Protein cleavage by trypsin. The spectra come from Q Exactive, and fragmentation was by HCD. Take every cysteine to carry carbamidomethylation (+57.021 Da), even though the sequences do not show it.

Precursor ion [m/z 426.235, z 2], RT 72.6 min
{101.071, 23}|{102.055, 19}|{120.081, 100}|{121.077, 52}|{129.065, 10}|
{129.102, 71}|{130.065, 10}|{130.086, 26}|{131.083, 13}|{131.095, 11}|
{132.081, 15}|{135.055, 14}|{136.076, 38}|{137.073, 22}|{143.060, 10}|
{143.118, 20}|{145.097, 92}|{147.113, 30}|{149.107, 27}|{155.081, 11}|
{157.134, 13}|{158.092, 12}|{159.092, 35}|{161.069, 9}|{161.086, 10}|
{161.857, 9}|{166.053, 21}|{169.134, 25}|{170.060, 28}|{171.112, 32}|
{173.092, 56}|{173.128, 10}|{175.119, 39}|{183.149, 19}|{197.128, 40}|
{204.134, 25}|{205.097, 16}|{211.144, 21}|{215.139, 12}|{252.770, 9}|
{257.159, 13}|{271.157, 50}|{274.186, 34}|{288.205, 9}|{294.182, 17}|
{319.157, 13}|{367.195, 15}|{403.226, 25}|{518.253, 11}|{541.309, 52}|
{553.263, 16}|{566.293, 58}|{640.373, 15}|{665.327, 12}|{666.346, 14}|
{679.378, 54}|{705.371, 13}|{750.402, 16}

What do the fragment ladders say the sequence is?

The precursor m/z of 426.235 at charge 2+ translates to a neutral mass of 850.455 Da.

y ions in order from the C-terminus, measured from water plus a proton (19.018):
y1 175.119: +156.101 = R
y2 274.186: +99.067 = V
y3 403.226: +129.040 = E
y4 566.293: +163.067 = Y
y5 679.378: +113.085 = L/I
y6 750.402: +71.024 = A
End of the y ladder to MH+: 101.06 = T

This spectrum was matched to TALYEVR, which has a computed mass of 850.455 Da. Caveat: nothing in these steps tells L from I.

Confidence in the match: firm
Peaks accounted for: immonium E (102.055); immonium Y (136.076); a2 (145.097); b2-H2O (155.081); y1-NH3 (158.092); b2 (173.092); y1 (175.119); y2-NH3 (257.159); y2 (274.186); y6-NH3^2 (367.195); y3 (403.226); y4 (566.293); y5 (679.378); y6 (750.402)